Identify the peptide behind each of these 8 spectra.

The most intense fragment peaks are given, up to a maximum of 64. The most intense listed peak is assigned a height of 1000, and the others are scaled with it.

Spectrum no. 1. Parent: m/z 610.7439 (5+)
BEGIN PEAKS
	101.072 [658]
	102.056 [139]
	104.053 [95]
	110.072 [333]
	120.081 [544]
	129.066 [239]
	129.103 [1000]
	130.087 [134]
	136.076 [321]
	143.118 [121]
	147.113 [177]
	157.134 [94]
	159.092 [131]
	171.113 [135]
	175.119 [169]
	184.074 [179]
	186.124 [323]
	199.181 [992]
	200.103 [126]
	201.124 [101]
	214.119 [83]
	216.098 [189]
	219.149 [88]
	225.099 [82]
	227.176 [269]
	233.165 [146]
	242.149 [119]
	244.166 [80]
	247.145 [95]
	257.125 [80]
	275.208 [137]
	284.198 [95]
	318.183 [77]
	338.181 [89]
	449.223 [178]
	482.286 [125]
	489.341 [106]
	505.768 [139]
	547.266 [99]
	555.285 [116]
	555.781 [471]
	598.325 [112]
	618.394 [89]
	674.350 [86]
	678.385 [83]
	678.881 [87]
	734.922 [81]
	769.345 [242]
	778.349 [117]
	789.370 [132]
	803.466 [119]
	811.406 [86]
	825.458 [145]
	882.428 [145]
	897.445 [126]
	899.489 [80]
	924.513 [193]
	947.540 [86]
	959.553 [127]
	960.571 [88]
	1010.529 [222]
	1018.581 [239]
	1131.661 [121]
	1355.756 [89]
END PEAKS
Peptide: IIGAQSDKIQAQSQIISHLATEVETLKK
Conf.: probable
Runners-up: nothing close
Precursor error: +0.4 ppm; Intensity explained: 43%; Order taken from the database: A4-I15, S17-H18, T21-E24, T25-L26
Marked peaks: 101.07 is Q immonium, 102.06 is E immonium, 110.07 is H immonium, 129.10 is y1-H2O+, 130.09 is y1-NH3+, 147.11 is y1+, 199.18 is a2+, 227.18 is b2+, 242.15 is int IGA, 257.13 is int GAQ, 275.21 is y2+, 284.20 is b3+, 338.18 is int ISH, 489.34 is y4+, 678.39 is y12++, 678.88 is y12++ isotope, 734.92 is y13++, 947.54 is y8+, 1018.58 is y9+, 1131.66 is y10+, 1355.76 is y12+

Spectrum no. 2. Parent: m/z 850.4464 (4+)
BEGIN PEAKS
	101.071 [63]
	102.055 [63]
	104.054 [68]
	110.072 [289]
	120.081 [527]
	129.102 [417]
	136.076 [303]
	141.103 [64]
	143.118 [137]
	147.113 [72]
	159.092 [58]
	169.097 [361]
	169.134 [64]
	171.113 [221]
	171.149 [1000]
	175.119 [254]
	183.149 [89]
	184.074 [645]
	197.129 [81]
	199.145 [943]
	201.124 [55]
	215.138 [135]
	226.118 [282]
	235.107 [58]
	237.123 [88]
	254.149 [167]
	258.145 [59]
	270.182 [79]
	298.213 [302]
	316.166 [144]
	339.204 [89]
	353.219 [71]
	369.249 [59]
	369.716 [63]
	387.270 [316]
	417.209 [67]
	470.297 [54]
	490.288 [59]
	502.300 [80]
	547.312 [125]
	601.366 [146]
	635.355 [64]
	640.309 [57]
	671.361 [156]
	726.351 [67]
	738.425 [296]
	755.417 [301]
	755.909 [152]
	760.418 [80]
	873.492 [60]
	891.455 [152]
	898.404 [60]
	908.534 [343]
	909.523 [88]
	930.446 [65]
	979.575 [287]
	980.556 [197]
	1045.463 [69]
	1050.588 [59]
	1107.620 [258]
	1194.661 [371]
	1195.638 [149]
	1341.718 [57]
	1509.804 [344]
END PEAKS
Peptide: VVVATYFGDIVHNFDVLPAFSGAAGLHVDLVR
Conf.: probable
Runners-up: nothing close
Precursor error: -7.6 ppm; Intensity explained: 66%; Order taken from the database: Y6-L17, P18-A19, G25-L26, L30-V31
Marked peaks: 110.07 is H immonium, 120.08 is F immonium, 136.08 is Y immonium, 141.10 is int PA-CO, 143.12 is int VA-CO, 169.10 is int PA, 171.11 is int VA, 171.15 is a2+, 175.12 is y1+, 199.15 is b2+, 235.11 is int FS, 270.18 is int VVA, 298.21 is b3+, 316.17 is int PAF, 369.25 is b4+, 369.72 is y6++, 387.27 is y3+, 470.30 is b5+, 490.29 is y9++, 502.30 is y4+, 601.37 is y5+, 671.36 is y13++, 738.43 is y6+, 755.42 is y15++, 908.53 is y8+, 979.58 is y9+, 1050.59 is y10+, 1107.62 is y11+, 1194.66 is y12+, 1341.72 is y13+, 1509.80 is y15+

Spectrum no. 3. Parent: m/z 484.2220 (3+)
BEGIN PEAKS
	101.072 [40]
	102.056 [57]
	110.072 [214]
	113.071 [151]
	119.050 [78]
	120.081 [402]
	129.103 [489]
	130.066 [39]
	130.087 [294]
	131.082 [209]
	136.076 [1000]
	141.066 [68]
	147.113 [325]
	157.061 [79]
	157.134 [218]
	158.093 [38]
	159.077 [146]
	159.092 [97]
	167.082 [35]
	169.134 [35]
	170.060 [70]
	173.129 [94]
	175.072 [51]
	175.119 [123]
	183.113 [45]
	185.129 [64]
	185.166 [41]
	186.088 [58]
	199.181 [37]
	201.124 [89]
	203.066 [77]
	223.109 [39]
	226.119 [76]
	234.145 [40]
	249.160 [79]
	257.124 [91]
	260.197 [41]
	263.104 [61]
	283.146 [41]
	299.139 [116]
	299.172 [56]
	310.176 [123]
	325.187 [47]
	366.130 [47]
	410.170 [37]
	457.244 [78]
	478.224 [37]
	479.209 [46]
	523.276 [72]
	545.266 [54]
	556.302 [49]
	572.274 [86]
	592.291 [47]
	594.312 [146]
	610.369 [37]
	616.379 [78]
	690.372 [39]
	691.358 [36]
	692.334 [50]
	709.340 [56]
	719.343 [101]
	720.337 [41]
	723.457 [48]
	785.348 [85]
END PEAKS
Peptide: GTSDENKFDFYK
Conf.: confident
Runners-up: nothing close
Precursor error: +2.0 ppm; Intensity explained: 53%; Order taken from the database: G1-T2, S3-K7
Marked peaks: 102.06 is E immonium, 120.08 is F immonium, 129.10 is y1-H2O+, 130.09 is y1-NH3+, 131.08 is a2+, 136.08 is Y immonium, 141.07 is b2-H2O+, 147.11 is y1+, 159.08 is b2+, 175.07 is int SD-CO, 203.07 is int SD, 263.10 is int FD, 310.18 is y2+, 410.17 is int FDF, 457.24 is y3+, 478.22 is parent-H2O+++, 572.27 is y4+, 719.34 is y5+

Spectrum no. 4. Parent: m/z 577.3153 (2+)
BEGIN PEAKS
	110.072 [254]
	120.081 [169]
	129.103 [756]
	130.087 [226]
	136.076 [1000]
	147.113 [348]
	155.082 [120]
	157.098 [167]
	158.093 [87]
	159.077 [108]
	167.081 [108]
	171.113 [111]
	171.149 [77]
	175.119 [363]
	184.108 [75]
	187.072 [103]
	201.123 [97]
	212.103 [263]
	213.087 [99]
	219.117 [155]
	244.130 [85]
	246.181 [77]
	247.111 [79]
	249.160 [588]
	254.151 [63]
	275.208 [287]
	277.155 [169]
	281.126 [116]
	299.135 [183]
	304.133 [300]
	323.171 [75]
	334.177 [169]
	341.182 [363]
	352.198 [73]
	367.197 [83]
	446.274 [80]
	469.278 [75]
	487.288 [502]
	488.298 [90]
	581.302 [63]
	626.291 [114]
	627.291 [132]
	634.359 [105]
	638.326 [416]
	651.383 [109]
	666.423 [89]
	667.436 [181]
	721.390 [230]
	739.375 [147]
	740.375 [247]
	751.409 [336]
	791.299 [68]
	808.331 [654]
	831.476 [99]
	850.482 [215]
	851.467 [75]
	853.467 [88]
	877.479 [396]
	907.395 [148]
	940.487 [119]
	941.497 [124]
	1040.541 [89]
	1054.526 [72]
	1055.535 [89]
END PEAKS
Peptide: IYGVSFPDKK
Conf.: confident
Runners-up: nothing close
Precursor error: -1.6 ppm; Intensity explained: 44%; Order taken from the database: P7-D8
Marked peaks: 120.08 is F immonium, 129.10 is y1-H2O+, 130.09 is y1-NH3+, 136.08 is Y immonium, 147.11 is y1+, 244.13 is int GVS, 249.16 is a2+, 275.21 is y2+, 277.16 is b2+, 334.18 is b3+, 341.18 is int PDK, 469.28 is y4-H2O+, 487.29 is y4+, 634.36 is y5+, 721.39 is y6+, 877.48 is y8+, 1040.54 is y9+

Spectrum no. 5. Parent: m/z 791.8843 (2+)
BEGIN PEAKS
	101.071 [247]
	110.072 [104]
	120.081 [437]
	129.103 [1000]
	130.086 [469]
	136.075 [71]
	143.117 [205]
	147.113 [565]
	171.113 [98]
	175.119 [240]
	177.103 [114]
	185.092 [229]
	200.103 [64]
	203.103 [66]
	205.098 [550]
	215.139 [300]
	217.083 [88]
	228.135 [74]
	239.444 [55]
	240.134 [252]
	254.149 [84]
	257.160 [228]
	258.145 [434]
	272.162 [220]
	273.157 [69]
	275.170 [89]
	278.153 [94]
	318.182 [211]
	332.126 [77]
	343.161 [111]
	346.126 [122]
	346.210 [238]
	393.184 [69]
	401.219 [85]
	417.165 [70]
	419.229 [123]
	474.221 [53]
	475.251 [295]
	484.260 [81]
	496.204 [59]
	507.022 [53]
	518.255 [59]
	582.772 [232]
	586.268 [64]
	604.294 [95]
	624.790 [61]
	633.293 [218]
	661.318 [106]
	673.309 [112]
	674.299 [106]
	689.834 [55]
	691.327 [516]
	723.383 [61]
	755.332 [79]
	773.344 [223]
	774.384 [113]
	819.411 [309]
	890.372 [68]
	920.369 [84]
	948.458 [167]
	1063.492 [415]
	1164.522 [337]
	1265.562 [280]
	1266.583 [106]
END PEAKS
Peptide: FGITTDEKSEEAQK
Conf.: confident
Runners-up: nothing close
Precursor error: +1.1 ppm; Intensity explained: 80%; Order taken from the database: F1-G2
Marked peaks: 101.07 is Q immonium, 120.08 is F immonium, 129.10 is y1-H2O+, 130.09 is y1-NH3+, 143.12 is int GI-CO, 147.11 is y1+, 171.11 is int GI, 177.10 is a2+, 185.09 is int TT-H2O, 200.10 is int AQ, 203.10 is int TT, 205.10 is b2+, 215.14 is int IT, 217.08 is int TD, 254.15 is int GIT-H2O, 257.16 is y2-H2O+, 258.15 is y2-NH3+, 272.16 is int GIT, 275.17 is y2+, 318.18 is b3+, 346.13 is int TDE, 346.21 is y3+, 401.22 is b4-H2O+, 417.17 is int SEEA, 419.23 is b4+, 474.22 is int TDEK, 475.25 is y4+, 582.77 is y10++, 604.29 is y5+, 624.79 is y11-NH3++, 633.29 is y11++, 673.31 is y6-H2O+, 674.30 is y6-NH3+, 689.83 is y12++, 691.33 is y6+, 819.41 is y7+, 948.46 is y8+, 1063.49 is y9+, 1164.52 is y10+, 1265.56 is y11+

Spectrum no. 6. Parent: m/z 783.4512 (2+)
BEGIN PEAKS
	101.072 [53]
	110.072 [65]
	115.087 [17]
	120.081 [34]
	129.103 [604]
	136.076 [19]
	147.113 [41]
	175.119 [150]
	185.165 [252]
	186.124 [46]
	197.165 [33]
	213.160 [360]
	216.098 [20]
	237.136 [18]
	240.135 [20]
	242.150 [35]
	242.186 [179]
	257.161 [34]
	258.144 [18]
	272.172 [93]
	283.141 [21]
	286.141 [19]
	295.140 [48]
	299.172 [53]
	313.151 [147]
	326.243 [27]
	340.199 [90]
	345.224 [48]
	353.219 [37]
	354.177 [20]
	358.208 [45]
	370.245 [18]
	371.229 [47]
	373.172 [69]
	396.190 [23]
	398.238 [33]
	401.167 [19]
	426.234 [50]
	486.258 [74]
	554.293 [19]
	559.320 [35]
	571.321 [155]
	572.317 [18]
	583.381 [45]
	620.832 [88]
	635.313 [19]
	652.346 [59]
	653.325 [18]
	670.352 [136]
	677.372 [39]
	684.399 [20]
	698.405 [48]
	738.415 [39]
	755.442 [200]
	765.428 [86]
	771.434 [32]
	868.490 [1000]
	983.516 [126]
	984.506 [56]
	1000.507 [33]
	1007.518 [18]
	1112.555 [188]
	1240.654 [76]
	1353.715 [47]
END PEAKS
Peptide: IVLKEDPSLPEAVR
Conf.: confident
Runners-up: nothing close
Precursor error: +3.4 ppm; Intensity explained: 58%; Order taken from the database: I1-V2, P10-E11, A12-V13
Marked peaks: 175.12 is y1+, 185.17 is a2+, 213.16 is b2+, 240.14 is int KE-H2O, 242.19 is int LK, 257.16 is y2-NH3+, 258.14 is int KE, 326.24 is b3+, 345.22 is y3+, 353.22 is int LKE-H2O, 371.23 is int LKE, 373.17 is int KED, 398.24 is b7++, 426.23 is y8-NH3++, 486.26 is int LKED, 554.29 is y5-NH3+, 571.32 is y5+, 583.38 is b5+, 620.83 is y11++, 677.37 is y12++, 684.40 is y6+, 698.41 is b6+, 771.43 is y7+, 868.49 is y8+, 983.52 is y9+, 1112.56 is y10+, 1240.65 is y11+

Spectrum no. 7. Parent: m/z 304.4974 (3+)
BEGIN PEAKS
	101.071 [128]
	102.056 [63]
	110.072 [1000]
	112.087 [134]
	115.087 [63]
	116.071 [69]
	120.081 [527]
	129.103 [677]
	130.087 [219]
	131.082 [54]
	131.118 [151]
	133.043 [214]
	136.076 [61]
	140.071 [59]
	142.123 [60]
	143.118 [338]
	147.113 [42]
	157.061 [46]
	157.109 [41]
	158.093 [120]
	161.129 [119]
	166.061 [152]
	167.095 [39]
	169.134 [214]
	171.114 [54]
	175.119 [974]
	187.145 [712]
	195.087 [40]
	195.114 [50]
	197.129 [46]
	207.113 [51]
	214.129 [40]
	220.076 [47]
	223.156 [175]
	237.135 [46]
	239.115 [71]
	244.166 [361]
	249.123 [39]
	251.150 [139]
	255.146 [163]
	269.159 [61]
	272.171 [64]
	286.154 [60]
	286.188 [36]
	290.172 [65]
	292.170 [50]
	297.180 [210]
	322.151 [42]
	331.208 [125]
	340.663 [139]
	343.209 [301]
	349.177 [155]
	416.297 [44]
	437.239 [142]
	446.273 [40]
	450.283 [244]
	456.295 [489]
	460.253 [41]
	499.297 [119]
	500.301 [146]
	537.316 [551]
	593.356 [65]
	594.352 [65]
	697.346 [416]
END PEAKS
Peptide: TIC(+57.02)SFKR
Conf.: confident
Runners-up: nothing close
Precursor error: +1.0 ppm; Intensity explained: 39%; Order taken from the database: T1-I2, F5-K6
Marked peaks: 112.09 is R-NH3 immonium, 120.08 is F immonium, 133.04 is C(cam) immonium, 157.11 is y1-H2O+, 158.09 is y1-NH3+, 175.12 is y1+, 187.15 is a2+, 197.13 is b2-H2O+, 269.16 is y4++, 286.19 is y2-NH3+, 340.66 is y5-NH3++, 349.18 is y5++, 450.28 is y3+, 537.32 is y4+, 697.35 is y5+

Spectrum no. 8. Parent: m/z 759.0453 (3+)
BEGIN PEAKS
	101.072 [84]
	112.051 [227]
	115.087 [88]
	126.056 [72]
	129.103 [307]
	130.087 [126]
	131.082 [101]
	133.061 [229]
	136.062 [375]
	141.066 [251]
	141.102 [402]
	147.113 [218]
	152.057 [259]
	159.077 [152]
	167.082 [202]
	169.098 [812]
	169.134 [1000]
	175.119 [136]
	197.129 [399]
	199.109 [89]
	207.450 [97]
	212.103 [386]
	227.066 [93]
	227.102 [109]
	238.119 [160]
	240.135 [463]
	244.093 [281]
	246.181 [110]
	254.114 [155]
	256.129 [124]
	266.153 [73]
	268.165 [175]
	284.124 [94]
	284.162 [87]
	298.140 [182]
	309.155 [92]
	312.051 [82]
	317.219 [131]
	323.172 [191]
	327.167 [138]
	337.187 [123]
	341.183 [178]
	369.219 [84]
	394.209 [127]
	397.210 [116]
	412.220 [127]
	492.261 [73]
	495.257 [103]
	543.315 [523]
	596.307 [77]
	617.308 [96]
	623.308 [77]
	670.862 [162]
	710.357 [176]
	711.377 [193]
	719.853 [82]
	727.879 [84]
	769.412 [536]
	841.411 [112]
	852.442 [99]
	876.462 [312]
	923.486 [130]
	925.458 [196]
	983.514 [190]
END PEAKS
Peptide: ASAPVPAATATTSKAT(+79.97)PEPEAVK
Conf.: probable
Runners-up: nothing close
Precursor error: -0.2 ppm; Intensity explained: 45%; Order taken from the database: A1-S2, A3-P4, P6-A7, A8-A10, T11-T16, P17-E18, P19-E20
Marked peaks: 129.10 is y1-H2O+, 130.09 is y1-NH3+, 131.08 is a2+, 141.07 is b2-H2O+, 147.11 is y1+, 159.08 is b2+, 212.10 is b3-H2O+, 238.12 is int SAP-H2O, 240.14 is int PAA, 246.18 is y2+, 256.13 is int SAP, 268.17 is int APV, 298.14 is int PEA, 309.16 is b4-H2O+, 317.22 is y3+, 327.17 is b4+, 341.18 is int PAAT, 397.21 is int PEAV, 412.22 is int PAATA, 543.32 is y5+, 623.31 is int PEPEAV, 670.86 is y13-H3PO4++, 719.85 is y13++, 769.41 is y7+, 841.41 is y16++, 852.44 is y8-H3PO4+, 876.46 is y18-H3PO4++, 923.49 is y9-H3PO4+, 925.46 is y18++

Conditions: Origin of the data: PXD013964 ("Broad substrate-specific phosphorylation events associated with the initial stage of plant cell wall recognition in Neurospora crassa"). The sample comes from Neurospora crassa. The digestion used trypsin. Instrument of acquisition: Q Exactive.